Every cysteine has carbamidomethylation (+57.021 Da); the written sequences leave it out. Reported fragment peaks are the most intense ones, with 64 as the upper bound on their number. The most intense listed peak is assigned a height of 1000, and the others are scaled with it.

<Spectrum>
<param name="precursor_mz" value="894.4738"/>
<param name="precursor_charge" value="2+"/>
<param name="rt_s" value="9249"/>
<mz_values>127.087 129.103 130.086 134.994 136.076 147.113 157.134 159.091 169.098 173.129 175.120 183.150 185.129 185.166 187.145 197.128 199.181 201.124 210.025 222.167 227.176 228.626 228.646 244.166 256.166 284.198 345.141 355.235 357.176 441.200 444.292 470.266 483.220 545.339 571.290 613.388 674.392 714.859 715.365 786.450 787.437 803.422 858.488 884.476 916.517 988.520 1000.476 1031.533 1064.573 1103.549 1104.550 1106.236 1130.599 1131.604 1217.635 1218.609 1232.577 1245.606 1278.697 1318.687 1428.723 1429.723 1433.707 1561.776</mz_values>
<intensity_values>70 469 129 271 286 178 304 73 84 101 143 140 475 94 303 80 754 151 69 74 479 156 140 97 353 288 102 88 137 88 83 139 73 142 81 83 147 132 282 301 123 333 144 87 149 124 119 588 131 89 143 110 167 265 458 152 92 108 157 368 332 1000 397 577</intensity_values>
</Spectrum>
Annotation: {"a2": 199.18, "b2": 227.18, "b3": 284.20, "internal-GADT": 345.14, "b4": 355.24, "internal-LGAD": 357.18, "y4": 444.29, "b5": 470.27, "y5": 545.34, "y6": 674.39, "y7": 803.42, "y8": 916.52, "y9": 1031.53, "y10": 1130.60, "y11": 1217.64, "y12": 1318.69, "y13": 1433.71, "y15": 1561.78}
Hits:
* ILGADTSVDLEETGRVL	0.99
PTMs: none
Monoisotopic mass: 1786.9313 Da
Intensity explained: 39%
Backbone bonds with an ion: 12 of 16
Taxon: Mus musculus
Cleavage: one end was not made by the enzyme
Order not fixed by the main ion series: G14-L17

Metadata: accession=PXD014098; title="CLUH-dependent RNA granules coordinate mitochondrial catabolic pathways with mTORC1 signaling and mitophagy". Sample source (organism): Mus musculus. Recorded for this sample: material: primary hepatocytes; genotype: liver-specific Cluh knockout. The peptides come from proteins digested with trypsin. The spectra come from Q Exactive, and fragmentation was by HCD.